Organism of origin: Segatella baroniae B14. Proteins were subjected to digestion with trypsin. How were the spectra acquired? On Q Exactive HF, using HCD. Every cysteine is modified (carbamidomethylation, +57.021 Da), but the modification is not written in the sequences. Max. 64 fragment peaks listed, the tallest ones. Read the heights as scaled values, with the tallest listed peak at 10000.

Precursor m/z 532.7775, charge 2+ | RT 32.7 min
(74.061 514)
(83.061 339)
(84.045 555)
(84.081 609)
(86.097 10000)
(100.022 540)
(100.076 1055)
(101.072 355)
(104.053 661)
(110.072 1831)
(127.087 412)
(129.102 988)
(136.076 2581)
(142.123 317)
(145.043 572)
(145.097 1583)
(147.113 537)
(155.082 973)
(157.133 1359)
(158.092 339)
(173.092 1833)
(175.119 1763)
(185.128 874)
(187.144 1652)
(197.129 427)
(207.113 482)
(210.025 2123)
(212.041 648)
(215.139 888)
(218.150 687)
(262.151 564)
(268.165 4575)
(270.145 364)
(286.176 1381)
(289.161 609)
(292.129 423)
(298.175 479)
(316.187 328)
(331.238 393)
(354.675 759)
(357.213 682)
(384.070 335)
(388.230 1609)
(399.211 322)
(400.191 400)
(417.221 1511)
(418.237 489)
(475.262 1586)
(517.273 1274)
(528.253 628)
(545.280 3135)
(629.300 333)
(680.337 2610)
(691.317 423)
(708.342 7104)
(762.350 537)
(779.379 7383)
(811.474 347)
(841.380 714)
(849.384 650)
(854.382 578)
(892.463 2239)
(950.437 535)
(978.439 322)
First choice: ATLAYQQNR
Estimated probability: 99%
Modified residues: none
Elemental formula: C45H73N15O15
Theoretical neutral mass: 1063.5411 Da
Intensity explained: 69%
Protein match: TonB-dependent receptor (PBR_1563, D8DTX7)
Residues: 366-374
Protein's organism: Segatella baroniae
Order taken from the database: A1-T2
Ion assignments: immonium T at 74.061, immonium Q-NH3 at 84.045, immonium L/I at 86.097, immonium Q at 101.072, immonium Y at 136.076, a2 at 145.097, b2-H2O at 155.082, LA-CO internal at 157.133, y1-NH3 at 158.092, b2 at 173.092, y1 at 175.119, LA internal at 185.128, TL-CO internal at 187.144, TL-H2O internal at 197.129, TL internal at 215.139, b3-H2O at 268.165, b3 at 286.176, y2 at 289.161, YQ internal at 292.129, y5²⁺ at 354.675, b4 at 357.213, y3-NH3 at 400.191, y3 at 417.221, y4-NH3 at 528.253, y4 at 545.280, y5-NH3 at 691.317, y5 at 708.342, y6-NH3 at 762.350, y6 at 779.379, y7 at 892.463
Apparently also in the isolation window: LYHSSNMSVEHPDTEHSR (4+), giving y2 at 262.151, y3 at 399.211, y5 at 629.300, y7 at 841.380, y8 at 978.439